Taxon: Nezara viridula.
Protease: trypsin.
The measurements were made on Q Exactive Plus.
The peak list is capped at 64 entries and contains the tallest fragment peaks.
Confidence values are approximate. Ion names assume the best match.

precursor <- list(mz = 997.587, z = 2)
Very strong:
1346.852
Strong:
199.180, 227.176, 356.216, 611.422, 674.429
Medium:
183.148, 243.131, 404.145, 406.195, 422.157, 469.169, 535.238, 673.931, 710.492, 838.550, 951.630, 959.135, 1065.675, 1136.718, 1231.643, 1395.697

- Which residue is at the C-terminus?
  Arginine, R.

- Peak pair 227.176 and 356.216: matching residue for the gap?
  Measured gap 129.040 versus residue mass 129.043: a match to glutamate (E).

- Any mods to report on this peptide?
  No.

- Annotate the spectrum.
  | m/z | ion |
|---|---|
| 199.180 | a2 |
| 227.176 | b2 |
| 356.216 | b3 |
| 404.145 | EYE-H2O internal |
| 406.195 | IEY internal |
| 422.157 | EYE internal |
| 535.238 | IEYE internal |
| 611.422 | y5 |
| 673.931 | y12 2+ |
| 710.492 | y6 |
| 838.550 | y7 |
| 951.630 | y8 |
| 1065.675 | y9 |
| 1136.718 | y10 |
| 1346.852 | y12 |

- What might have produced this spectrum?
  IIEYEPLANLQVPLLLR
Conf.: 0.99
Next best: none in contention